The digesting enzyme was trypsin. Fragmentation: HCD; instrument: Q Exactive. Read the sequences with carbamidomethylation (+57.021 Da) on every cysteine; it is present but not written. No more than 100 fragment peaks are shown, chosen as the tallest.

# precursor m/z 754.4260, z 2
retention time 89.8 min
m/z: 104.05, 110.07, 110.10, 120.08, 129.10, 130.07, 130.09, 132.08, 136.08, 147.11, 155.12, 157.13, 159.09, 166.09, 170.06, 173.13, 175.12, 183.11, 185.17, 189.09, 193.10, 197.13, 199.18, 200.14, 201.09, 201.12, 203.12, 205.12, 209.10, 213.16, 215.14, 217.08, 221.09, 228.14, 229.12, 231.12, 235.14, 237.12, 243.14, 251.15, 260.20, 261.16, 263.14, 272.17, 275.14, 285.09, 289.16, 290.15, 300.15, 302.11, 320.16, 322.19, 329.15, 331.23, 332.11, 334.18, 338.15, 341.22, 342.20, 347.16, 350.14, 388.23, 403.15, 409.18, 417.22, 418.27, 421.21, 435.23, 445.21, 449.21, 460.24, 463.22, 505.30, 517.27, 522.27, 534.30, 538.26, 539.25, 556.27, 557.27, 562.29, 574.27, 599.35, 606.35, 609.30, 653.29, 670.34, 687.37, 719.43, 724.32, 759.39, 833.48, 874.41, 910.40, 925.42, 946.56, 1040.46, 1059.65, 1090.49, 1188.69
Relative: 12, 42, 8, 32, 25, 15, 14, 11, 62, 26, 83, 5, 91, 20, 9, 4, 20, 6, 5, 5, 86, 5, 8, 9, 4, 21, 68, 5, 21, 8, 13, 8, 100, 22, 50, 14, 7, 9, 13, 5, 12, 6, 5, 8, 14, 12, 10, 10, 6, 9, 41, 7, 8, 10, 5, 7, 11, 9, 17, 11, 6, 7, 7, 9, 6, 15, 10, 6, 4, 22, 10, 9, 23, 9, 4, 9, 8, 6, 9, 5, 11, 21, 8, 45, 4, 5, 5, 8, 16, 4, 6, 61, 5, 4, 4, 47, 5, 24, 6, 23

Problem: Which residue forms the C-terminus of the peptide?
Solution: The residue is lysine (K).

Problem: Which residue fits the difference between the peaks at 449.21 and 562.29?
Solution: The peaks are 113.08 apart, matching leucine or isoleucine (L/I) with residue mass 113.08.

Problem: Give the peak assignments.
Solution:
- y1, 147.11
- y2, 260.20
- y3, 331.23
- y4, 418.27
- y5, 505.30
- y6, 606.35
- y7, 719.43
- y8, 833.48
- y9, 946.56
- y10, 1059.65
- y11, 1188.69
- b2, 221.09
- b3, 320.16
- b4, 449.21
- b5, 562.29
- y1-H2O, 129.10
- y1-NH3, 130.09
- a2, 193.10
- a4, 421.21
- a5, 534.30
- int LIN, 341.22
- int VEL, 342.20
- int TSSA, 347.16
- Imm-Y, 136.08

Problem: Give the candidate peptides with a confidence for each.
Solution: {"GYVELINITSSAIK": "99%"}

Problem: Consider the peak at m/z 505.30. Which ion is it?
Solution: That peak, m/z 505.30, is y5: the last 5 residues (SSAIK), charge 1+.

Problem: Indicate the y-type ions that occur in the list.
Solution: y1, y2, y3, y4, y5, y6, y7, y8, y9, y10 and y11.

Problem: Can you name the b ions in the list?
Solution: b2, b3, b4 and b5.

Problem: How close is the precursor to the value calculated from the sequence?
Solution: The theoretical value, m/z 754.4220, yields a relative error of +5.4 ppm.